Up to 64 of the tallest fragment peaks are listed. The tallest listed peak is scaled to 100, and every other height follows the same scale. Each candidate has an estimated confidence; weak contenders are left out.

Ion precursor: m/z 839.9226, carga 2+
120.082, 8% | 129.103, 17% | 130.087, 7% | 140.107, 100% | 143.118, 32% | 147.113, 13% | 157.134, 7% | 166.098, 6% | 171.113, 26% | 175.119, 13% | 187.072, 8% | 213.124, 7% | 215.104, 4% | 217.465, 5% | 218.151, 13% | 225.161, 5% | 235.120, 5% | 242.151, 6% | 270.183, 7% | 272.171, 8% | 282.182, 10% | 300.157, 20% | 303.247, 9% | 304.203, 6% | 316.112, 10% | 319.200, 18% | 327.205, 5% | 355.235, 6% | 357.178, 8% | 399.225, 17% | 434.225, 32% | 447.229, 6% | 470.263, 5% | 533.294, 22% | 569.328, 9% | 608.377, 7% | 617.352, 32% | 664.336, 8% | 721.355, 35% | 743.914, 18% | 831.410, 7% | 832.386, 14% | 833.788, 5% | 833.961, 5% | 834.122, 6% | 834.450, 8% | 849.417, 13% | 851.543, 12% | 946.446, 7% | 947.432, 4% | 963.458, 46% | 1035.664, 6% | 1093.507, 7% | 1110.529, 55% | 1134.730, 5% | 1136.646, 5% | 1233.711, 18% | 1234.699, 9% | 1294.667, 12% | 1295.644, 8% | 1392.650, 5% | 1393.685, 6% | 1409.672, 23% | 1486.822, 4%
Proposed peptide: GLVDK(prop)FNQGMVDTAK
Estimated confidence: 90%
Molecular formula: C73H119N19O24S; Calculated mass: 1677.8396 Da; Precursor error: -5.3 ppm; Share of listed intensity explained: 54%; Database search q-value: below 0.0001; From protein: Protein disulfide isomerase CRELD2 (CRELD2, Q6UXH1); Protein positions: 36-50; Species: Homo sapiens; Precursor neutral mass: 1677.831 Da
Identified fragments:
| m/z | ion |
|---|---|
| 120.082 | imm F |
| 129.103 | y1-H2O |
| 130.087 | y1-NH3 |
| 143.118 | a2 |
| 147.113 | y1 |
| 171.113 | b2 |
| 215.104 | int(VD) |
| 218.151 | y2 |
| 270.183 | b3 |
| 300.157 | int(DK(prop)) |
| 319.200 | y3 |
| 399.225 | int(VDK(prop)) |
| 434.225 | y4 |
| 447.229 | int(DK(prop)F) |
| 533.294 | y5 |
| 569.328 | b5 |
| 664.336 | y6 |
| 721.355 | y7 |
| 831.410 | precursor-NH3++ |
| 832.386 | y8-NH3 |
| 849.417 | y8 |
| 963.458 | y9 |
| 1093.507 | y10-NH3 |
| 1110.529 | y10 |
| 1392.650 | y12-NH3 |
| 1409.672 | y12 |

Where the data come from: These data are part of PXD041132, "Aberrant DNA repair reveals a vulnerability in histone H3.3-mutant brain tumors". Origin (species): Homo sapiens. Recorded for this sample: strain: U2OS; material: cells (histone gel bands from total extract). Proteins were digested with trypsin. The spectra come from Q Exactive HF, and fragmentation was by HCD.